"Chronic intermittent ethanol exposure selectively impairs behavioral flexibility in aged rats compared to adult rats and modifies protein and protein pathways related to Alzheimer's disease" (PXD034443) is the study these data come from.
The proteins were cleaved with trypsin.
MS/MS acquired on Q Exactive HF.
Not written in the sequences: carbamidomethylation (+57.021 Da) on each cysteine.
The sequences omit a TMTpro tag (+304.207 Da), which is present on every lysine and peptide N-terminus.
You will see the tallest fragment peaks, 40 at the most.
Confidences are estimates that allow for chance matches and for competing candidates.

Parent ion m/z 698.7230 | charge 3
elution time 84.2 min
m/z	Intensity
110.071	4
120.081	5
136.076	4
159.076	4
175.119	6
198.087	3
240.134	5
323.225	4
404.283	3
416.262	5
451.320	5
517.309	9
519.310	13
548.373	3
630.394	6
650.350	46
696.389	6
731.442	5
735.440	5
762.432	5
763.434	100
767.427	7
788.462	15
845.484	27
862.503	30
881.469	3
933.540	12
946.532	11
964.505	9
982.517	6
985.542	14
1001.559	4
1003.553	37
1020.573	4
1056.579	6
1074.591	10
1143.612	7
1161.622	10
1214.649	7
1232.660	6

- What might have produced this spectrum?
  VDMLVASAGTGGTITGIAR
Match confidence: confident, 99%
Runners-up: none

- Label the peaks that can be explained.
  {"159.076": "int AS", "175.119": "y1", "404.283": "b1", "416.262": "y4", "517.309": "y5", "519.310": "b2", "630.394": "y6", "650.350": "b3", "731.442": "y7", "735.440": "a4", "763.434": "b4", "788.462": "y8", "845.484": "y9", "862.503": "b5", "933.540": "b6", "946.532": "y10", "985.542": "y11-H2O", "1003.553": "y11", "1020.573": "b7", "1056.579": "y12-H2O", "1074.591": "y12", "1143.612": "y13-H2O", "1161.622": "y13", "1214.649": "y14-H2O", "1232.660": "y14"}

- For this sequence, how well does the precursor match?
  The expected m/z is 698.7231, making the error -0.2 ppm.

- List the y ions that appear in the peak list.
  y1, y4, y5, y6, y7, y8, y9, y10, y11, y12, y13 and y14.